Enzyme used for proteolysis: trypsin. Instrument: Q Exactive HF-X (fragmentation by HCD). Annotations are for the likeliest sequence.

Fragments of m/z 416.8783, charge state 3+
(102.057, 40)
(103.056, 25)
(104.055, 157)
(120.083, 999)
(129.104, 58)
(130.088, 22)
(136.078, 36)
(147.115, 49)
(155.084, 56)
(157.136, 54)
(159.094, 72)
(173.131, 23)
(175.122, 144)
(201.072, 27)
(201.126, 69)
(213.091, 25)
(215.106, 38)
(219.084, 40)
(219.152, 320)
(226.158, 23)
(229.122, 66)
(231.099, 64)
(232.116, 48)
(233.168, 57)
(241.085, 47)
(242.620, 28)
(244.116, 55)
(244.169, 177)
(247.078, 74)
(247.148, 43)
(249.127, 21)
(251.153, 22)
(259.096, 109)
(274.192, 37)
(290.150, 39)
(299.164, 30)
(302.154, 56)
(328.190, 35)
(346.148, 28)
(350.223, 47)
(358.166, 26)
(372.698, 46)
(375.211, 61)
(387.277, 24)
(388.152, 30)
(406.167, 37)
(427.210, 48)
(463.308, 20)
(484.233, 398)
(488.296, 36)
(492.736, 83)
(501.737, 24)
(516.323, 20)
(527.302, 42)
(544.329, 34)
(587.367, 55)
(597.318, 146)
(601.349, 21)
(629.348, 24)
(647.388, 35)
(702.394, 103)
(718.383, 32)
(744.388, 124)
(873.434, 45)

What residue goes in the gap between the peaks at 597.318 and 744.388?
That is a gap of 147.070, so it matches phenylalanine (F) (residue mass 147.068).

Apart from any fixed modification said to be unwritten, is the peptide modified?
None to report.

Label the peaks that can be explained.
175.122 y1 +R, 290.150 y2 +D, 427.210 y3 +H, 484.233 y4 +G, 242.620 y4 2+, 597.318 y5 +I, 299.164 y5 2+, 744.388 y6 +F, 372.698 y6 2+, 873.434 y7 +E, 247.148 b2 +FV, 492.736 y8-H2O 2+, 219.152 a2, 201.126 int. VE-CO, 229.122 int. VE, 231.099 int. EE-CO, 241.085 int. EE-H2O, 259.096 int. EE, 358.166 int. VEE, 406.167 int. EEF, 102.057 imm(E), 120.083 imm(F)

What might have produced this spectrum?
FVEEFIGHDR - 99%
Likely co-fragmented peptide: MDVIMPK (2+), giving 147.115 y1, 244.169 y2, 247.078 b2, 346.148 b3, 375.211 y3, 488.296 y4, 587.367 y5, 702.394 y6